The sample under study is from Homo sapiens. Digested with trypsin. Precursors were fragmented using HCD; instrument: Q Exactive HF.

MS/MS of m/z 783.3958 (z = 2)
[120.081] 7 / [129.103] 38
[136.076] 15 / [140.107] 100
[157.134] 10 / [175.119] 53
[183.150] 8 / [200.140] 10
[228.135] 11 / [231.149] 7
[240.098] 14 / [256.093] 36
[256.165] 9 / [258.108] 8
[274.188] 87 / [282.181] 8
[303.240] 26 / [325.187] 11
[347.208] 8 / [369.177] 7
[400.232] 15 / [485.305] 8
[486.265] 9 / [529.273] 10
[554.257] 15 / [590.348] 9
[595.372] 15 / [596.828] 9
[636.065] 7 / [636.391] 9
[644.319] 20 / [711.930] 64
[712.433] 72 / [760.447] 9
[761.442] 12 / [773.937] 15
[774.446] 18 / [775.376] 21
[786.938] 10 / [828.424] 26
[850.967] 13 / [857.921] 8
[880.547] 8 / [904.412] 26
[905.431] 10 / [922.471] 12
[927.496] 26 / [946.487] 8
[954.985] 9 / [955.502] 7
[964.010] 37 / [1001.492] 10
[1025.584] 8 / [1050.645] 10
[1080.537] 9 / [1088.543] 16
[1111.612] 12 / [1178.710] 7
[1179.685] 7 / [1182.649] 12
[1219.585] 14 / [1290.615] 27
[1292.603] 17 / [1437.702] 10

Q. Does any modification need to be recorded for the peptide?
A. Yes, it bears propionylation on K5.

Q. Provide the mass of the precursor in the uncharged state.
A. Multiplying (m/z − 1.00728) by 2 gives a neutral mass of 1564.777 Da.

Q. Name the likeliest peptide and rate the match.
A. KFAMK[Propionyl]EMGTPDVR
Conf.: 90%

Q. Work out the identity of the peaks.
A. 175.119 [y1], 274.188 [y2], 486.265 [y4], 775.376 [y7], 904.412 [y8], 1088.543 [y9], 1219.585 [y10], 1290.615 [y11], 1437.702 [y12], 347.208 [b3], 1292.603 [b11], 905.431 [b7-NH3], 120.081 [imm. F]